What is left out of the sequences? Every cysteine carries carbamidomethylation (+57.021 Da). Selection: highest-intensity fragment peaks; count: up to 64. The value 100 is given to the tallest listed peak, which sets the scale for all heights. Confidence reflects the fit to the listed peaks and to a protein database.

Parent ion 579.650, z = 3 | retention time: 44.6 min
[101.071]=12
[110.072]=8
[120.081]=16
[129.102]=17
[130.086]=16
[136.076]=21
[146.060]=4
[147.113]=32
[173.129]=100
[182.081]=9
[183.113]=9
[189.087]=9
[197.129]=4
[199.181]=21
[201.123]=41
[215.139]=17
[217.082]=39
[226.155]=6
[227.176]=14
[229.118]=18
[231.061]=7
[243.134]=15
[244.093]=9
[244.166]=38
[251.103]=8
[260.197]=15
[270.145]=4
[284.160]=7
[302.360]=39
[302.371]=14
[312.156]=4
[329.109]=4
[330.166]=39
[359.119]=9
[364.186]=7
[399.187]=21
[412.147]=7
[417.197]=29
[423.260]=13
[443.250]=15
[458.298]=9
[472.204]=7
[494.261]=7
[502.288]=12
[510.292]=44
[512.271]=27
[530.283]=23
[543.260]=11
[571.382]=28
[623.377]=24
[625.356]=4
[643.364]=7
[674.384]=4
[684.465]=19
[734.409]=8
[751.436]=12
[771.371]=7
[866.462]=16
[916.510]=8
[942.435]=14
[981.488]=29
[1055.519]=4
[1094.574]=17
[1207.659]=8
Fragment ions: 147.113 = y1 +K; 260.197 = y2 +I; 423.260 = y3 +Y; 510.292 = y4 +S; 623.377 = y5 +I; 751.436 = y6 +Q; 866.462 = y7 +D; 981.488 = y8 +D; 1094.574 = y9 +I; 1207.659 = y10 +I; 201.123 = b2 +SI; 417.197 = b4 +SE; 530.283 = b5 +I; 643.364 = b6 +I; 129.102 = y1-H2O; 130.086 = y1-NH3; 734.409 = y6-NH3; 183.113 = b2-H2O; 270.145 = b3-H2O; 399.187 = b4-H2O; 512.271 = b5-H2O; 625.356 = b6-H2O; 173.129 = a2; 502.288 = a5; 189.087 = SE-CO internal; 199.181 = II-CO internal; 215.139 = EI-CO internal; 217.082 = SE internal; 227.176 = II internal; 229.118 = ID internal; 231.061 = DD internal; 243.134 = EI internal; 244.093 = DQ internal; 251.103 = SY internal; 312.156 = ISE-H2O internal; 330.166 = ISE internal; 359.119 = DDQ internal; 364.186 = ISY internal; 443.250 = ISEI internal; 472.204 = IDDQ internal; 101.071 = imm Q; 136.076 = imm Y
Putative peptide: SISEIIIDDQISYIK [98%]
Modifications: none; Elemental formula: C78H129N17O27; Explained intensity: 75%; Residues whose order the peaks leave open: S1-I2, S3-E4

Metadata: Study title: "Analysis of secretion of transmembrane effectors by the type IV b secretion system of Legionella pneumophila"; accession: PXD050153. Taxon: Legionella pneumophila. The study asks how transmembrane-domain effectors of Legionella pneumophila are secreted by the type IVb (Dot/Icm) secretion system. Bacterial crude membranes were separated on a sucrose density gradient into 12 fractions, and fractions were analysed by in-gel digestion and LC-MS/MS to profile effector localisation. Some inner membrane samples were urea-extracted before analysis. Peptides were produced with trypsin as the protease. Instrument: Q Exactive, HCD.